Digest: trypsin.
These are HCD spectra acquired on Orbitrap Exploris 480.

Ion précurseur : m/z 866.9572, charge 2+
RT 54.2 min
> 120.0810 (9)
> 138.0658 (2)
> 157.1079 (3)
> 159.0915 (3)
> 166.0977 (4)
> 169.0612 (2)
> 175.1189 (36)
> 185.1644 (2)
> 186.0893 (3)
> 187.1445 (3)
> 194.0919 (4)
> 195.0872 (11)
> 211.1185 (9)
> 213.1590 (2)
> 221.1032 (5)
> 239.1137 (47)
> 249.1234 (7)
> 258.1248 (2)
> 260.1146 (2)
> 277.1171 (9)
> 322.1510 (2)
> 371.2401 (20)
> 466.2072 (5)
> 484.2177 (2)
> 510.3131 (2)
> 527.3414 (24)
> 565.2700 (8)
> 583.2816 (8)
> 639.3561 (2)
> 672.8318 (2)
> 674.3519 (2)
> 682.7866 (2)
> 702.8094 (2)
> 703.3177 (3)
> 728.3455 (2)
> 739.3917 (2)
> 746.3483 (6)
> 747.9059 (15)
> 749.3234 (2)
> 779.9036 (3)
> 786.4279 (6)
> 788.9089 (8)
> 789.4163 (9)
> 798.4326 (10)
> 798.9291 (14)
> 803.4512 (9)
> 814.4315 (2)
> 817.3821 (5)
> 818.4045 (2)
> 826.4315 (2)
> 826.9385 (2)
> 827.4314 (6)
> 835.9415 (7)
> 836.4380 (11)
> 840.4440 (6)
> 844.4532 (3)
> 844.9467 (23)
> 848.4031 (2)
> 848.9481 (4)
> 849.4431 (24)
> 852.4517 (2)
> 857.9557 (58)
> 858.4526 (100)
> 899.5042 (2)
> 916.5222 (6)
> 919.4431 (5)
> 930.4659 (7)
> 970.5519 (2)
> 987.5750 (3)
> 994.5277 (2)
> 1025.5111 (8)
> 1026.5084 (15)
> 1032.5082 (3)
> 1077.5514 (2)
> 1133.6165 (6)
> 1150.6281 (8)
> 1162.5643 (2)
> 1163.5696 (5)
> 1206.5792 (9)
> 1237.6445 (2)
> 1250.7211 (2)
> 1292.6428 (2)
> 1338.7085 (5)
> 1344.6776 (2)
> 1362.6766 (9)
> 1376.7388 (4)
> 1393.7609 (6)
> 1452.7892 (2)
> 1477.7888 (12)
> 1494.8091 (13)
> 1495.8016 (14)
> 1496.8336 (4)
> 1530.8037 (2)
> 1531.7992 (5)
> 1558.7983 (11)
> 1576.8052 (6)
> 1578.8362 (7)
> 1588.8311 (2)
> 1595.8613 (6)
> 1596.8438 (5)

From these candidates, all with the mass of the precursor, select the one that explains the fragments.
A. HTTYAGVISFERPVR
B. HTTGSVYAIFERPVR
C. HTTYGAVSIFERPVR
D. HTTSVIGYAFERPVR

Answer: B
b and y ions matched in the spectrum: 16 for A, 21 for B, 18 for C and 17 for D.

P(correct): 99%
Explained peaks: 175.1189 [y1]; 371.2401 [y3]; 527.3414 [y4]; 803.4512 [y6]; 987.5750 [y8]; 1150.6281 [y9]; 1393.7609 [y12]; 1494.8091 [y13]; 747.9059 [y13++]; 1595.8613 [y14]; 798.4326 [y14++]; 239.1137 [b2]; 484.2177 [b5]; 583.2816 [b6]; 746.3483 [b7]; 817.3821 [b8]; 930.4659 [b9]; 1206.5792 [b11]; 1362.6766 [b12]; 1558.7983 [b14]; 779.9036 [b14++]; 157.1079 [y1-H2O]; 510.3131 [y4-NH3]; 639.3561 [y5-NH3]; 786.4279 [y6-NH3]; 899.5042 [y7-NH3]; 970.5519 [y8-NH3]; 1133.6165 [y9-NH3]; 1376.7388 [y12-NH3]; 1477.7888 [y13-NH3]; 739.3917 [y13-NH3++]; 1578.8362 [y14-NH3]; 789.4163 [y14-H2O++]; 221.1032 [b2-H2O]; 322.1510 [b3-H2O]; 466.2072 [b5-H2O]; 565.2700 [b6-H2O]; 728.3455 [b7-H2O]; 1344.6776 [b12-H2O]; 672.8318 [b12-H2O++]; 211.1185 [a2]; 1530.8037 [a14]; 857.9557 [precursor-H2O++]; 858.4526 [precursor-NH3++]; 249.1234 [internal FE-CO]; 277.1171 [internal FE]; 120.0810 [imm(F)]; 798.9291 [y14++ isotope]; 1495.8016 [y13 isotope]